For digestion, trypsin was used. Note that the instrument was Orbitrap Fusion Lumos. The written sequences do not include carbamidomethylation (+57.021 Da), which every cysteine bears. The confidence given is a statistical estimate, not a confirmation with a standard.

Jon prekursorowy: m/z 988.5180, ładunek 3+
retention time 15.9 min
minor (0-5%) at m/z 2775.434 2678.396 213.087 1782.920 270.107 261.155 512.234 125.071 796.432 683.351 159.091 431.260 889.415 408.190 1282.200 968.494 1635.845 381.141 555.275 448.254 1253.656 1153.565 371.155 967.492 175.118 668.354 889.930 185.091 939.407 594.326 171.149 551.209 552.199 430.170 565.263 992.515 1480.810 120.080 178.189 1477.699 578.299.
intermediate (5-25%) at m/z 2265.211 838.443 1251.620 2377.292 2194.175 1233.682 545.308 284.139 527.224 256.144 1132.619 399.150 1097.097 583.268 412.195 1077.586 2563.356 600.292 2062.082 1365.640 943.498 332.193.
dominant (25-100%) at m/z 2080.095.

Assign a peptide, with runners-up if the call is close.
STPDGELALPSIFSLSDRPPAVLPPCAR
Conf.: 0.99

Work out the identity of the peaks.
y1 at 175.12 | y5 at 600.29 | y10 at 1077.59 | y11 at 1233.68 | y15 at 1635.85 | y16 at 1782.92 | y19 at 2080.10 | y20++ at 1097.10 | y21++ at 1132.62 | y22 at 2377.29 | y23++ at 1253.66 | y24 at 2563.36 | y24++ at 1282.20 | y25 at 2678.40 | y26 at 2775.43 | b19++ at 992.52 | y5-NH3 at 583.27 | y19-H2O at 2062.08 | int(PS) at 185.09 | int(PD) at 213.09 | int(PDG) at 270.11 | int(TPDG) at 371.16 | int(PDGE) at 399.15 | int(PDGEL) at 512.23 | imm(F) at 120.08

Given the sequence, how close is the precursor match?
Calculated m/z: 988.5147; error: +3.3 ppm.